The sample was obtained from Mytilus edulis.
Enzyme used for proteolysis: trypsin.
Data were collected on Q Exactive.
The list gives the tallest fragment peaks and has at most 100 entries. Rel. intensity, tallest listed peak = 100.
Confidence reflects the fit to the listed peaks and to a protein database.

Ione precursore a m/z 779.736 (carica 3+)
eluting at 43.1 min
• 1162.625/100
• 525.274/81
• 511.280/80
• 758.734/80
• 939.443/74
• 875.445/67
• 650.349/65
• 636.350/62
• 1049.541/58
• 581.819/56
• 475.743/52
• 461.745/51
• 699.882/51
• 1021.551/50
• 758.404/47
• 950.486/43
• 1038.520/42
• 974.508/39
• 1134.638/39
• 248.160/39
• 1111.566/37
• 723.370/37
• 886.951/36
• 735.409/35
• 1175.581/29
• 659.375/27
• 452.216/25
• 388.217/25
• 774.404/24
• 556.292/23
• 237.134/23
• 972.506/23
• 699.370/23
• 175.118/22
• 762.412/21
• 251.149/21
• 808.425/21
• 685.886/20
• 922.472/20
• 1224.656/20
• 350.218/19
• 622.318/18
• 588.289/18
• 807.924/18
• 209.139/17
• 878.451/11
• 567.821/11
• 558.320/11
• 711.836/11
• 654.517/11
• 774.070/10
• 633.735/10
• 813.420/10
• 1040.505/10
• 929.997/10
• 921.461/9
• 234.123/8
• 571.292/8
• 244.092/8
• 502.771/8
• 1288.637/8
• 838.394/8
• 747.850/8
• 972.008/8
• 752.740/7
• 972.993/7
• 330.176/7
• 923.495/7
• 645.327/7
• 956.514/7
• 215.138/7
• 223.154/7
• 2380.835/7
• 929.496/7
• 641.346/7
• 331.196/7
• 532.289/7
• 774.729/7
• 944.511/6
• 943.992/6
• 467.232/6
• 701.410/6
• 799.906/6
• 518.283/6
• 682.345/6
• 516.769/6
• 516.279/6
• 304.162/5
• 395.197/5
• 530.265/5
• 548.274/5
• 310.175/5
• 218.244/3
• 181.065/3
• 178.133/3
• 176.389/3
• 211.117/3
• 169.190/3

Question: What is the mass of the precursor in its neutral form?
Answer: 2336.186 Da, which is the difference m/z − 1.00728 multiplied by 3.

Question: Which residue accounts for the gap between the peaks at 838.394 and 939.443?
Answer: The gap equals 101.049 and corresponds to threonine (T), which has a residue mass of 101.048.

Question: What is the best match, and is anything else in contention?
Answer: IKADRDNHVLHVTDTGIGM[Oxidation]TK
Confidence: confident

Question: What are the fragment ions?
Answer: 209.14 is internal HV-CO; 223.15 is internal LH-CO; 237.13 is internal HV; 248.16 is y2+; 251.15 is internal LH; 331.20 is y3-CH4SO+; 350.22 is internal HVL; 388.22 is y4-CH4SO+; 395.20 is y3+; 452.22 is y4+; 467.23 is b8-NH3++; 475.74 is b8++; 516.28 is b9-H2O++; 516.77 is b9-NH3++; 525.27 is b9++; 548.27 is y5-NH3+; 556.29 is y11-CH4SO++; 558.32 is y6-CH4SO+; 581.82 is b10++; 588.29 is y11++; 622.32 is y6+; 641.35 is b11-H2O++; 650.35 is b11++; 659.38 is y7-CH4SO+; 682.35 is b6-NH3+; 699.37 is b6+; 699.88 is b12++; 723.37 is y7+; 758.40 is prec-CH4SO+++; 758.73 is prec-CH4SO+++ M+1; 774.07 is prec-NH3+++; 774.40 is prec-NH3+++ M+1; 807.92 is b14++; 808.43 is b14++ M+1; 813.42 is b7+; 838.39 is y8+; 875.45 is y9-CH4SO+; 878.45 is b16-NH3++; 886.95 is b16++; 939.44 is y9+; 950.49 is b8+; 972.01 is b18++; 974.51 is y10-CH4SO+; 1021.55 is a9+; 1038.52 is y10+; 1049.54 is b9+; 1111.57 is y11-CH4SO+; 1134.64 is a10+; 1162.63 is b10+; 1175.58 is y11+; 1224.66 is y12-CH4SO+; 1288.64 is y12+

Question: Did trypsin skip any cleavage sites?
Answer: The peptide has 2, after K2 and R5.

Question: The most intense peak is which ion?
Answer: The ion b10+ accounts for m/z 1162.625: the first 10 residues (IKADRDNHVL), charge 1+.

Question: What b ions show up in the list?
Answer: b6, b7, b8, b9, b10, b11, b12, b14, b16 and b18.